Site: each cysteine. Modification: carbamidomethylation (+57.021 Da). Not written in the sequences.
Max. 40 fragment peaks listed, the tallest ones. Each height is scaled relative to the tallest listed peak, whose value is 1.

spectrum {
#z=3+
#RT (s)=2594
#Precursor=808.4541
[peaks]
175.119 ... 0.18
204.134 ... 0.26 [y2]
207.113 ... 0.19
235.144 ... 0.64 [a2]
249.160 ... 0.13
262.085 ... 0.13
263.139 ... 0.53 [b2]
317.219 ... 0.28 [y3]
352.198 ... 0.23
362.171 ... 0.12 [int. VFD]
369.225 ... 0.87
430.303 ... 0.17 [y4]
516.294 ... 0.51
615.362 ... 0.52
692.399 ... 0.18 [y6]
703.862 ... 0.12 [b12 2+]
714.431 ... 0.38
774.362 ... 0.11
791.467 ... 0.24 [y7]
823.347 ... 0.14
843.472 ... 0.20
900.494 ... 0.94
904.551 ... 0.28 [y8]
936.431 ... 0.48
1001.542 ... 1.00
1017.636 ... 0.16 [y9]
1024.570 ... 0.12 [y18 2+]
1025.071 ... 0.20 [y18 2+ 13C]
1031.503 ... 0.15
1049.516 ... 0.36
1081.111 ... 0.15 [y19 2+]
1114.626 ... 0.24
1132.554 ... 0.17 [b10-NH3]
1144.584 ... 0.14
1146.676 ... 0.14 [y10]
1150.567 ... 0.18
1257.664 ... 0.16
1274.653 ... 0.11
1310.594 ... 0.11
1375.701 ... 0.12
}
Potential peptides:
1) VYISSKNDLEKEIIVFDILGK, 99%
Precursor mass error: +1.9 ppm | Bond coverage: 10 of 20 | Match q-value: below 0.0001 | Protein match: Secretion system C-terminal sorting domain-containing protein (Fjoh_0547, A5FMH8) | Position in protein: 52-72 | Taxon: Flavobacterium johnsoniae | Order not shown by the fragments: V1-Y2, S4-K11, F16-D17, G20-K21

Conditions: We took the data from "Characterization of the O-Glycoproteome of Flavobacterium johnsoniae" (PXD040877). The biological material was derived from Flavobacterium johnsoniae UW101. Sample details: strain: UW101; extract: SDS-PAGE gel bands, trypsin digest. Peptides were produced with trypsin as the protease. Analysis was carried out on Orbitrap Fusion Lumos.